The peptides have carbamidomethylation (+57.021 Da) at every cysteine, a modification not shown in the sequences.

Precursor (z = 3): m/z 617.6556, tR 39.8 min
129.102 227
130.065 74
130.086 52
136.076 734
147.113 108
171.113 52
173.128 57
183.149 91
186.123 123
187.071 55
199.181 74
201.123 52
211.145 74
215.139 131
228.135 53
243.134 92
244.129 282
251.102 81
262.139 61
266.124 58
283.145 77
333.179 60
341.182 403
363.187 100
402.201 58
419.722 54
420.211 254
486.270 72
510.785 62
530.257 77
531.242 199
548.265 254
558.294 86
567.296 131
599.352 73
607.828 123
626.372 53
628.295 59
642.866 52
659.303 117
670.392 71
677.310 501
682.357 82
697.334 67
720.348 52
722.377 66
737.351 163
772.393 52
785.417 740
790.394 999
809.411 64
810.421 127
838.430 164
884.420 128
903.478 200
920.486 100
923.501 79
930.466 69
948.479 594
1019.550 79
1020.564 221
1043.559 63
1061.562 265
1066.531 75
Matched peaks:
m/z 129.102: y1-H2O
m/z 130.086: y1-NH3
m/z 136.076: imm Y
m/z 147.113: y1
m/z 171.113: GL internal
m/z 187.071: AD internal
m/z 215.139: LE-CO internal
m/z 243.134: LE internal
m/z 244.129: y2-H2O
m/z 262.139: y2
m/z 266.124: y5-NH3++
m/z 363.187: y3
m/z 402.201: y4-H2O
m/z 420.211: y4
m/z 486.270: b5
m/z 530.257: y5-H2O
m/z 531.242: y5-NH3
m/z 548.265: y5
m/z 599.352: b6
m/z 659.303: y6-H2O
m/z 670.392: b7
m/z 677.310: y6
m/z 785.417: b8
m/z 790.394: y7
m/z 903.478: y8
m/z 920.486: a9
m/z 930.466: b9-H2O
m/z 948.479: b9
m/z 1043.559: b10-H2O
m/z 1061.562: b10
m/z 1066.531: y9
Matches:
#1 KATQGLADYILEQGTDK 0.99
PTMs: none
Chemical formula: C80H131N21O29
Calculated mass: 1849.9422 Da
Species: Anaerostipes caccae
Order taken from the database: K1-G5

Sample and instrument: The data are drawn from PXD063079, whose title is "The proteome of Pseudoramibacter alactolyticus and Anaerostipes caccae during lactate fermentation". Organisms in this study: Anaerostipes caccae and Pseudoramibacter alactolyticus. Sample details: material: cells; time: mid-exponential phase. The digesting enzyme was trypsin. The measurements used Q Exactive as the mass spectrometer and HCD for fragmentation.